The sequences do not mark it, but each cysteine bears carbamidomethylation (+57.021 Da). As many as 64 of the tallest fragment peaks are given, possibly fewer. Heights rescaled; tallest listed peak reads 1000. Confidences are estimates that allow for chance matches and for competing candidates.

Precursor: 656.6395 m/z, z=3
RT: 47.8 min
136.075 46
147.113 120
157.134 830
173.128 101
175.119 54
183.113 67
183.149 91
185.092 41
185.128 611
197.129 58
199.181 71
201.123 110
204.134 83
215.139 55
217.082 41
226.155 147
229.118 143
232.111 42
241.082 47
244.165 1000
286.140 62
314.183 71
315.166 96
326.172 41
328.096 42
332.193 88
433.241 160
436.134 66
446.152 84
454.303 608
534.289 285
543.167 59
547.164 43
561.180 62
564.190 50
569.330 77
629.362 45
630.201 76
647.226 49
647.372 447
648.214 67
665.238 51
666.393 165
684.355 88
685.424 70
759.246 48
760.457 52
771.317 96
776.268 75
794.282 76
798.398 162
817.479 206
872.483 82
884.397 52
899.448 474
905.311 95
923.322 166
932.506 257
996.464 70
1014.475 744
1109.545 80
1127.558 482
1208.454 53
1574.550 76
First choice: QCM[Oxidation]QTEEIDGILTTQGK
Certainty: very high
Alternative assignments: none in contention
Mods: oxidation on M3; Chemical formula: C79H134N22O32S2; Precursor mass error: -0.5 ppm; Backbone bonds with an ion: 14 of 16; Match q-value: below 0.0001; Precursor neutral mass: 1966.897 Da
Fragment assignments: 147.11 is y1, 204.13 is y2, 286.14 is internal IDG, 314.18 is y3-H2O, 315.17 is y3-NH3, 332.19 is y3, 433.24 is y4, 436.13 is b3, 534.29 is y5, 547.16 is b4-NH3, 564.19 is b4, 629.36 is y6-H2O, 647.23 is b5-H2O, 647.37 is y6, 648.21 is b5-NH3, 665.24 is b5, 760.46 is y7, 776.27 is b6-H2O, 794.28 is b6, 817.48 is y8, 905.31 is b7-H2O, 923.32 is b7, 932.51 is y9, 1208.45 is b10

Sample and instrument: Taxonomy: Schistosoma mansoni. Recorded for this sample: material: esophageal fragment; time: adult, 45 days after mouse infection. Digestion of the proteins employed trypsin.